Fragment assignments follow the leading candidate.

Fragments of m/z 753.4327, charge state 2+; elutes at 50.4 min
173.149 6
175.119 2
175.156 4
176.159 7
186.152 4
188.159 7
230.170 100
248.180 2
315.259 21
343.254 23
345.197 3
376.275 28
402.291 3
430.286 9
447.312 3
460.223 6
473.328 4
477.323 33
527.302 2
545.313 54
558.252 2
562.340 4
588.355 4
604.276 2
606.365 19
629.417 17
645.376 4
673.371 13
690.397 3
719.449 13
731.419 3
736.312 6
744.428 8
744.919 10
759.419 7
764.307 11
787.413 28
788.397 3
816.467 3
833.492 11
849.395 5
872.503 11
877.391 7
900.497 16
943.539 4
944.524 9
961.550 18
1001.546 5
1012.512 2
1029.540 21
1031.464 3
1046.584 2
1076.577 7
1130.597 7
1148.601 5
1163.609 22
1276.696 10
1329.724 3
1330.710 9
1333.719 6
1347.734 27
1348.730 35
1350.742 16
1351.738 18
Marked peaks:
cleaved tag: 230.170
a(1): 315.259
b(1): 343.254
y(1): 376.275
a(2): 402.291
b(2): 430.286
y(2): 477.323
b(3)-H2O: 527.302
b(3): 545.313
y(3)-H2O: 588.355
y(3): 606.365
a(4): 645.376
b(4): 673.371
y(4): 719.449
prec-H2O++: 744.428
prec-NH3++: 744.919
a(5): 759.419
b(5): 787.413
y(5)-NH3: 816.467
y(5): 833.492
a(6): 872.503
b(6): 900.497
y(6)-H2O: 943.539
y(6)-NH3: 944.524
y(6): 961.550
a(7): 1001.546
b(7)-NH3: 1012.512
b(7): 1029.540
y(7): 1076.577
b(8): 1130.597
y(8): 1163.609
Proposed sequence: (+229.16)-LSDQNLETK(+229.16) - 99%
Elemental formula: C59[13C]8H114N14[15N]2O22 | Error: +0.4 ppm | Explained intensity: 67% | Cleavages seen: 8 of 8 | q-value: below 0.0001 | Species: Drosophila melanogaster | Observed mass: 1504.851 Da

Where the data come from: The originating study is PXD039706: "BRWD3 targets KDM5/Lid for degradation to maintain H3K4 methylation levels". Taxonomy: Drosophila melanogaster. Experimental condition: material: embryos; time: 18-24 h after egg laying; extract: anti-HA immunoprecipitation; mixed conditions: BRWD3-HA IP and Oregon-R control IP, 3 replicates each. Digest: trypsin. The instrument in this experiment was Orbitrap Fusion; ions were fragmented by HCD.